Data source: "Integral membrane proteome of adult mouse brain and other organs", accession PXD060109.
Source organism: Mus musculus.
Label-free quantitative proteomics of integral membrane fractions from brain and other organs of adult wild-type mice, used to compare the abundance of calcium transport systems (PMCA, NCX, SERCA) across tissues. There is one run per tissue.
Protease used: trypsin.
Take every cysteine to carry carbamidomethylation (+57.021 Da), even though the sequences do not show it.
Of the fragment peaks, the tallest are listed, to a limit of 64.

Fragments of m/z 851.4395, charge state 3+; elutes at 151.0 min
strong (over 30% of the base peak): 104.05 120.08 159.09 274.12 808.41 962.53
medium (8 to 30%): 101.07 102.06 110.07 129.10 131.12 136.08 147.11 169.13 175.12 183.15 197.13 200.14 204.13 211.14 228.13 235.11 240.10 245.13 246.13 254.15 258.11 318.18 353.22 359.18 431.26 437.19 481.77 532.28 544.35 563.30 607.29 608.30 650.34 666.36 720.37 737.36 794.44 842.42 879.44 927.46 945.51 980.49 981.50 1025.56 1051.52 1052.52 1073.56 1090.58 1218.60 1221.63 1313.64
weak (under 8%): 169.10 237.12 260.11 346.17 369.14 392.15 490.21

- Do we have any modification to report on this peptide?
  Nope.

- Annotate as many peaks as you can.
  147.11 (y1), 204.13 (y2), 318.18 (y3), 431.26 (y4), 544.35 (y5), 794.44 (y7), 962.53 (y9), 481.77 (y9^2+), 1090.58 (y10), 1221.63 (y11), 235.11 (b2), 1218.60 (b11), 129.10 (y1-18), 945.51 (y9-17), 1073.56 (y10-17), 490.21 (b4-18), 842.42 (b8-18), 169.10 (internal-PA), 169.13 (internal-PV-28), 197.13 (internal-PV), 200.14 (internal-NI-28), 228.13 (internal-NI), 245.13 (internal-LM), 254.15 (internal-PVG), 260.11 (internal-MQ), 353.22 (internal-PVGV), 359.18 (internal-LMN), 532.28 (internal-PASYL), 101.07 (immonium Q), 104.05 (immonium M), 120.08 (immonium F), 136.08 (immonium Y), 159.09 (immonium W)

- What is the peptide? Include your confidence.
  FSWSPVGVLMNIMQPASYLLNGK, probability 0.99
Likely interfering peptide: LCYVALDFEQEMATAASSSSLEK, charge 3, m/z 850.73; its peaks: 274.12 (b2), 437.19 (b3), 563.30 (y5), 607.29 (b5), 650.34 (y6), 720.37 (b6), 737.36 (y7), 879.44 (y9), 980.49 (y10), 1051.52 (y11)